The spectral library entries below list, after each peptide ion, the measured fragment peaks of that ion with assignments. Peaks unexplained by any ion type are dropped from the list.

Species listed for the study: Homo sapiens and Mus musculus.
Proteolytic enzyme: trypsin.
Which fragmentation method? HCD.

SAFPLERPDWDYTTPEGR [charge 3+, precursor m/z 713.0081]
120.081	999	immonium F
131.082	118	a2
136.076	122	immonium Y
159.076	141	b2
159.092	44	immonium W
183.149	56	int(PL-28)
211.144	32	int(PL)
229.622	51	y4^2+
232.140	123	y2
306.144	59	b3
369.191	45	int(RPD)
441.208	31	y4-17
458.236	214	y4
496.289	29	int(PLER)
559.283	102	y5
611.292	39	y15^3+
660.329	135	y6
708.367	90	int(PLERPD)
746.846	31	y12^2+
811.366	59	y13^2+
823.394	120	y7
867.908	114	y14^2+
907.928	36	y15-17^2+
916.434	668	y15^2+
989.968	64	y16^2+
1124.500	68	y9
Estimated confidence: 98%

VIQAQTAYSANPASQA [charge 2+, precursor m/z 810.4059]
101.072	514	immonium Q
136.076	140	immonium Y
141.102	172	int(PA-28)
169.097	318	int(PA)
185.165	259	a2
200.103	607	y2-18
201.087	395	y2-17
213.160	225	b2
216.098	589	int(SQ)
218.114	372	y2
238.119	150	int(PAS-18)
242.151	160	int(IQ)
256.129	185	int(PAS)
283.141	155	int(ANP)
288.119	250	y3-17
305.146	315	y3
328.161	197	int(QAQ)
341.218	322	b3
384.188	289	int(PASQ)
412.256	193	b4
455.224	166	y5-18
473.236	999	y5
540.316	118	b5
587.276	116	y6
712.399	139	b7
875.465	129	b8
Estimated confidence: 99%

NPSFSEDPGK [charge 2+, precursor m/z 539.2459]
120.081	83	immonium F
129.103	106	y1-18
130.086	41	y1-17
147.113	140	y1
157.097	46	int(PS-28)
184.108	81	a2
185.092	49	int(PS)
195.077	119	b2-17
204.134	137	y2
207.113	55	int(SF-28)
212.103	142	b2
235.108	35	int(SF)
281.124	71	b3-18
282.107	44	b3-17
283.177	53	y3-18
301.187	999	y3
332.107	36	int(SED)
416.215	75	y4
482.225	71	y9^2+
545.258	38	y5
632.289	197	y6
663.259	68	int(PSFSED)
779.357	126	y7
866.389	127	y8
Estimated confidence: 99%

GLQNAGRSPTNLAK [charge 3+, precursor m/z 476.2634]
101.071	226	immonium Q
129.103	239	y1-18
130.087	149	y1-17
143.118	999	a2
147.113	248	y1
171.113	189	b2
200.139	38	y2-18
218.150	158	y2
243.109	42	int(QN)
299.172	36	b3
472.273	89	y9^2+
507.790	111	y10^2+
556.299	50	y11-17^2+
564.810	314	y11^2+
619.836	57	y12-18^2+
620.327	298	y12-17^2+
628.839	359	y12^2+
643.375	34	y6
Estimated confidence: 99%